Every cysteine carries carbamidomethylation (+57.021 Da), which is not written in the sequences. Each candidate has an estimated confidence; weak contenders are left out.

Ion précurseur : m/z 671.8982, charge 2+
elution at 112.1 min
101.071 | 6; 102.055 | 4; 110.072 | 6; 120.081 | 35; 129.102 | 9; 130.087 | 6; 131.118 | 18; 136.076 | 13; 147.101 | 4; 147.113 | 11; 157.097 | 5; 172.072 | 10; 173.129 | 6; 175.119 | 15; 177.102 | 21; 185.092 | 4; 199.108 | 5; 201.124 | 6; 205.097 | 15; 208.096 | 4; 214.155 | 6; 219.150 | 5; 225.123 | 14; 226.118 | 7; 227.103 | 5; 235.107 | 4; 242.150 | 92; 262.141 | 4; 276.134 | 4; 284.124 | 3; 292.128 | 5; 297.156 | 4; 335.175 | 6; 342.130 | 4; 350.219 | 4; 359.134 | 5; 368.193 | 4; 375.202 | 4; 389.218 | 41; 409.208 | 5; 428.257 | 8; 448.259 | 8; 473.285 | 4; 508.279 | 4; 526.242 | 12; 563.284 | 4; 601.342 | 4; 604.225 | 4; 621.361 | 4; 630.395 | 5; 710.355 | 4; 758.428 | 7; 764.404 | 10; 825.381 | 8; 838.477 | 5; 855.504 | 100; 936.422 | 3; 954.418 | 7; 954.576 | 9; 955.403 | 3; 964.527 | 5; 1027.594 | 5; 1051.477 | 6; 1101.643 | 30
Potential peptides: {"IQFVPQAASIIR": "80%"}
Neutral mass: 1341.782 Da
What each peak is: {"imm. Q": 101.07, "imm. F": 120.08, "internal SI-28": 173.13, "y1": 175.12, "internal SI": 201.12, "a2": 214.16, "b2-17": 225.12, "internal PQ": 226.12, "b2": 242.15, "internal QF": 276.13, "internal PQA": 297.16, "internal PQAA": 368.19, "internal QFV": 375.20, "b3": 389.22, "y8^2+": 428.26, "y6": 630.40, "y8-17": 838.48, "y8": 855.50, "y9": 954.58, "y10": 1101.64}

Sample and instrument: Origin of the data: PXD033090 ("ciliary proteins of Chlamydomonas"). The specimen is from Chlamydomonas reinhardtii. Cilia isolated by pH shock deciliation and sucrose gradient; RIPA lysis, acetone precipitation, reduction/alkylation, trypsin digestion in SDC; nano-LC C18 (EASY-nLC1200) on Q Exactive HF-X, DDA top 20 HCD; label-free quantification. The sample: strain: 21gr (CC-1690, mt+); genotype: wild type; material: cilia. The peptides result from digestion with trypsin. MS2 fragmentation method: HCD.